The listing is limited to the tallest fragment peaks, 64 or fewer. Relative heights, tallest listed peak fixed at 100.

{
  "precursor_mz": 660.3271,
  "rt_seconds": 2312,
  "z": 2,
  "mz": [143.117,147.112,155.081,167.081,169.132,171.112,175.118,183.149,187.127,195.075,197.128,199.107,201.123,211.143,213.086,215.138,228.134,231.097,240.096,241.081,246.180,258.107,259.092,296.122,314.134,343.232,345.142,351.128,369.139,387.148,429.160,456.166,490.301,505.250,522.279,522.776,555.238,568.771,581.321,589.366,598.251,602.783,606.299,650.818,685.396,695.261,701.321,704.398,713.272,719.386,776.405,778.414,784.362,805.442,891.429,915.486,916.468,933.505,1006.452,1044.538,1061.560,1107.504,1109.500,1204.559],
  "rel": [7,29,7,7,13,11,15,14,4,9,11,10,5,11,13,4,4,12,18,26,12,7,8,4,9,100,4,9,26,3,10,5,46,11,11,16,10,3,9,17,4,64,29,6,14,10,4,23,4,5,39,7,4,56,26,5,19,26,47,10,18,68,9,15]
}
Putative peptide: EEQQTDVFPVK - confident, 99%
Mods: none
Calculated mass: 1318.6405 Da
Error: -0.6 ppm
Backbone bonds with an ion: 9 of 10
Neutral mass: 1318.640 Da
Stretches of unproven order: none
Peak identities: y1 = 147.112; int PV-CO = 169.132; int PV = 197.128; a2 = 231.097; int EQ-H2O = 240.096; b2-H2O = 241.081; y2 = 246.180; int EQ = 258.107; b2 = 259.092; y3 = 343.232; int QTD = 345.142; b3-H2O = 369.139; b3 = 387.148; y4 = 490.301; y9-H2O(2+) = 522.279; y5 = 589.366; b5-H2O = 598.251; y6 = 704.398; b6-H2O = 713.272; y7 = 805.442; y8-H2O = 915.486; y8-NH3 = 916.468; y8 = 933.505; y9-NH3 = 1044.538; y9 = 1061.560

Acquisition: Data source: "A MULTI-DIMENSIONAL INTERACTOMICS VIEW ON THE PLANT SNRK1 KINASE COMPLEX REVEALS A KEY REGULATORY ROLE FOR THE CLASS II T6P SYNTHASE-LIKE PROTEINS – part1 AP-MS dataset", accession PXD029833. In terms of species, the sample is from Arabidopsis thaliana. The proteins had been digested by trypsin.